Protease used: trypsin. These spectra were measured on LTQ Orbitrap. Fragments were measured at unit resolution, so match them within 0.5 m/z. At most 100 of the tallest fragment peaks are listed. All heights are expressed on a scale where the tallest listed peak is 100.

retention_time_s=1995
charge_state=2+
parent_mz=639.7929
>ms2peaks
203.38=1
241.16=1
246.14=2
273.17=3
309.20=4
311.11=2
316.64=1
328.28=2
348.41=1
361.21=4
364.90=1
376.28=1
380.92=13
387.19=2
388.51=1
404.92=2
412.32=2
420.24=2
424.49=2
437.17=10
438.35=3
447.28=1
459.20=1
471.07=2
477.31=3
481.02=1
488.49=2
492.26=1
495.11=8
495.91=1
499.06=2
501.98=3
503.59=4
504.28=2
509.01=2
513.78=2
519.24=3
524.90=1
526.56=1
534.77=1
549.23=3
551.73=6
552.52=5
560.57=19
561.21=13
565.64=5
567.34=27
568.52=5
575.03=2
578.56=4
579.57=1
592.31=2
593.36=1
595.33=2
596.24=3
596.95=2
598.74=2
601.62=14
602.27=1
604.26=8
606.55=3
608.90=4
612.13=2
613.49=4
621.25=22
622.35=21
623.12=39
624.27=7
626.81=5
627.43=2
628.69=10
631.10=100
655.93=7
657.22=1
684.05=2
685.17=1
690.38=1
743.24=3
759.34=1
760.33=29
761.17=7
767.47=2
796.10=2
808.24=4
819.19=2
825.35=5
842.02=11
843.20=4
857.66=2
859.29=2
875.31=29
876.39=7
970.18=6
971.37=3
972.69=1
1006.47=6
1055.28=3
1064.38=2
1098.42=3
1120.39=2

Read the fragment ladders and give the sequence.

Taking the precursor at m/z 639.7929 with its charge of 2+, we get a neutral mass of 1277.571 Da.

Take water plus a proton (19.018) as the start and read the y series from the C-terminus:
y? 309.20: +290.18 = a gap (residues unknown)
y? 437.17: +127.97 = K/Q
y? 623.12: +185.95 = W
y? 760.33: +137.21 = H
y? 875.31: +114.98 = D
y? 1006.47: +131.16 = M
From the last y ion to the whole peptide (MH+): 272.11 = a gap (residues unknown)

b ions: N-terminus first, starting mass one proton (1.007):
b? 273.17: +272.16 = a gap (residues unknown)
b? 519.24: +246.07 = possibly D + M, or F + V, or M(+15.99) + V (order not shown)
b? 842.02: +322.78 = possibly C(+57.02) + Y, or H + W (order not shown)
b? 970.18: +128.16 = K/Q
b? 1098.42: +128.24 = K/Q
MH+ less water exceeds the last b ion by 162.15, corresponding to a gap (residues unknown)

So far the sequence reads [272.16]MDHW(K/Q)(K/Q)[162.15], with masses in place of the unread parts.

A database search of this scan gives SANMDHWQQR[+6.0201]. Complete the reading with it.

SAN accounts for the 272.16 gap (calc. 272.112).
R[+6.0201] accounts for the 162.15 gap (calc. 162.121).
Total: 1277.567 Da calculated, 1277.571 Da from the precursor.

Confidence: confident, 99%
Peak labels: {"y2 +QR[+6.0201]": 309.20, "y3 +Q": 437.17, "y4 +W": 623.12, "y5 +H": 760.33, "y5²⁺": 380.92, "y6 +D": 875.31, "y7 +M": 1006.47, "y7²⁺": 503.59, "y8²⁺ +N": 560.57, "y9²⁺ +A": 596.24, "b3 +SAN": 273.17, "b5 +MD": 519.24, "b7 +HW": 842.02, "b8 +Q": 970.18, "b9 +Q": 1098.42, "y5-NH3": 743.24, "b5-NH3": 501.98, "p-H2O²⁺": 631.10, "y3 13C": 438.35, "y4 13C": 624.27, "y5 13C": 761.17, "b7 13C": 843.20, "y6 13C": 876.39, "b8 13C": 971.37}